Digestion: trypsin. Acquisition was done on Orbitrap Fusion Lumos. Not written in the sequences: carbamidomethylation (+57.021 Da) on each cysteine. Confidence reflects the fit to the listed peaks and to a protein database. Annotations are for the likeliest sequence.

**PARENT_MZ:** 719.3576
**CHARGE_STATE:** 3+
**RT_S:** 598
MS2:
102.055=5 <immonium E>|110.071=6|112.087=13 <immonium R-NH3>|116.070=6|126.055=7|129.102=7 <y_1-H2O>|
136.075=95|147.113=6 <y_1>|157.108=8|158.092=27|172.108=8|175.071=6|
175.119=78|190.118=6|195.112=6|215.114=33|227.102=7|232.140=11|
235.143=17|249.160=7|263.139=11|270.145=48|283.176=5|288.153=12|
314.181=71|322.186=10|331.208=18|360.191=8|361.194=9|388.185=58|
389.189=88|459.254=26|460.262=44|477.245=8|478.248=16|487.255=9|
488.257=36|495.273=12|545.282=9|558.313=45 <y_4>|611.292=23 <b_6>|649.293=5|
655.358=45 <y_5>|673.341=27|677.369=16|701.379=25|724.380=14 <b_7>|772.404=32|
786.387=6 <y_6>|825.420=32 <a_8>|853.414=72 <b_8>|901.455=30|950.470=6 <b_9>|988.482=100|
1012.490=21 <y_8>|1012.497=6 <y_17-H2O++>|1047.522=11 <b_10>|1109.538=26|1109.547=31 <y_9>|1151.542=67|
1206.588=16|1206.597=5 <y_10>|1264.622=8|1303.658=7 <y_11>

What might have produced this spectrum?
GGRPNEIEPPPPEMPPWQK
Confidence: 0.99

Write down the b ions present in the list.
b6, b7, b8, b9 and b10.